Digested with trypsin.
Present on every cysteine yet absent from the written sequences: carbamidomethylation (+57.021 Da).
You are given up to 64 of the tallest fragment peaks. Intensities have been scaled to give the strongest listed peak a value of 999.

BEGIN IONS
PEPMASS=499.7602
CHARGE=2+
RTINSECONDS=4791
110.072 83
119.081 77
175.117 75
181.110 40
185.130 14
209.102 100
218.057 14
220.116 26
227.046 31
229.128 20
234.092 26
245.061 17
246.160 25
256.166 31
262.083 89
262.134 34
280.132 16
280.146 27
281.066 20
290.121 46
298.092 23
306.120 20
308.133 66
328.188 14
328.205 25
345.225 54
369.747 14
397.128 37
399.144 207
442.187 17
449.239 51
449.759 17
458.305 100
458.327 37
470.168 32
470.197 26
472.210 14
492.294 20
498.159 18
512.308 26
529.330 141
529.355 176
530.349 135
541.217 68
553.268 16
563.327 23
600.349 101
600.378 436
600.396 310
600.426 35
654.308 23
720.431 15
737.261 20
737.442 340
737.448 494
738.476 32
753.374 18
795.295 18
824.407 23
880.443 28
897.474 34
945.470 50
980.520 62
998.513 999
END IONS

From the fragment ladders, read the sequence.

Precursor at m/z 499.7602 and 2+, hence neutral mass 997.506 Da.

y series from the C-terminal end, starting value H2O + H+ (19.018):
y1 175.117: +156.099 = R
y2 246.160: +71.043 = A
y3 345.225: +99.065 = V
y4 458.305: +113.080 = L/I
y5 529.355: +71.050 = A
y6 600.378: +71.023 = A
y7 737.442: +137.064 = H
y8 897.474: +160.032 = C(+57.02)
From the last y ion to the whole peptide (MH+): 101.04 = T

From the N-terminus, the b series, with one proton (1.007) as its origin:
b2 262.083: +261.076 = a mass that would fit C(+57.02) + T, or M(+15.99) + N
b3 399.144: +137.061 = H
b5 541.217: +142.073 = tentatively A + A
b6 654.308: +113.091 = L/I
b7 753.374: +99.066 = V
b8 824.407: +71.033 = A
End of the b ladder to MH+ - H2O: 156.10 = R

The sequence assigned to this spectrum is TCHAAIVAR, and its computed mass is 997.513 Da. The ladders do not distinguish L from I.

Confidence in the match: near certain, 99%
Labelled peaks: 110.072 = imm. H, 175.117 = y1, 229.128 = y2-17, 234.092 = a2, 246.160 = y2, 256.166 = int. AAI, 262.083 = b2, 345.225 = y3, 399.144 = b3, 449.239 = y8^2, 458.305 = y4, 529.355 = y5, 541.217 = b5, 600.378 = y6, 654.308 = b6, 737.442 = y7, 753.374 = b7, 824.407 = b8, 880.443 = y8-17, 897.474 = y8, 998.513 = precursor